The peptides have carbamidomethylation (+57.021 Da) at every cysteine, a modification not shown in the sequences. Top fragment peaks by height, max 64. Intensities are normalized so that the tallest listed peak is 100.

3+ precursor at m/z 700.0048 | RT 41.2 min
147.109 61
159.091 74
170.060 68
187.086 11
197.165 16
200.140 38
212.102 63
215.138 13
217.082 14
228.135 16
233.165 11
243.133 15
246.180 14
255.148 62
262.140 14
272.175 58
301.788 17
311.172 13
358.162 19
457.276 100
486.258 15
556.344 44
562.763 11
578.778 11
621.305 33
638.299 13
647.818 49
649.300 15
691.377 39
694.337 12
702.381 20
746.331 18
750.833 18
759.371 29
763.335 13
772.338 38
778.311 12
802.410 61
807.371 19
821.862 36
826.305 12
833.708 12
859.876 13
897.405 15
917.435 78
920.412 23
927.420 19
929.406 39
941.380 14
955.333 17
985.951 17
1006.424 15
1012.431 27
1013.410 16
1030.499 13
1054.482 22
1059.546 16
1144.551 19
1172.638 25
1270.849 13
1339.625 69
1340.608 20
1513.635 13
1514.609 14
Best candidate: KLEDLCPSTHN[+0.9840]MDVPNVK
Est. probability: 0.90
Modified residues: deamidation on N11; Chemical formula: C88H144N24O31S2; Precursor error: +2.6 ppm; Backbone bonds with an ion: 8 of 17; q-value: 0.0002; From protein: Eukaryotic translation initiation factor 5A (SMACR_01714, A0A8S9A1U8); Location: 75-92; Species: Sordaria macrospora; Residues whose order the peaks leave open: K1-D4, L5-C6, P7-T9, M12-D13, P15-N16, V17-K18
Assignments:
147.109 61 none
159.091 74 none
170.060 68 none
187.086 11 none
197.165 16 none
200.140 38 none
212.102 63 none
215.138 13 none
217.082 14 none
228.135 16 none
233.165 11 none
243.133 15 none
246.180 14 y2
255.148 62 none
262.140 14 none
272.175 58 none
301.788 17 none
311.172 13 internal VPN
358.162 19 internal LED
457.276 100 y4
486.258 15 b4
556.344 44 y5
562.763 11 none
578.778 11 none
621.305 33 none
638.299 13 none
647.818 49 none
649.300 15 none
691.377 39 none
694.337 12 none
702.381 20 none
746.331 18 none
750.833 18 none
759.371 29 b6
763.335 13 none
772.338 38 none
778.311 12 none
802.410 61 y7
807.371 19 none
821.862 36 none
826.305 12 none
833.708 12 none
859.876 13 none
897.405 15 none
917.435 78 y8
920.412 23 none
927.420 19 none
929.406 39 none
941.380 14 none
955.333 17 none
985.951 17 none
1006.424 15 none
1012.431 27 none
1013.410 16 none
1030.499 13 none
1054.482 22 y9
1059.546 16 none
1144.551 19 none
1172.638 25 none
1270.849 13 none
1339.625 69 y12
1340.608 20 none
1513.635 13 none
1514.609 14 none

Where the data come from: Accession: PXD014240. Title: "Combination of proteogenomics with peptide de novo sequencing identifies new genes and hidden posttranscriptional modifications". The specimen is from Sordaria macrospora. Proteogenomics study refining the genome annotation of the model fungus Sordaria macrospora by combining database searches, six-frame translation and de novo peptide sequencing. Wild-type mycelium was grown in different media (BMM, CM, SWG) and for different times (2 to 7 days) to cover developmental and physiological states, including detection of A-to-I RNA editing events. Recorded for this sample: strain: R19027 (wild type); genotype: wild type; genome: PRJNA391581; material: mycelium; time: 7 days; medium: BMM liquid medium; method: trypsin digestion, pH 8. Proteolysis was carried out with trypsin.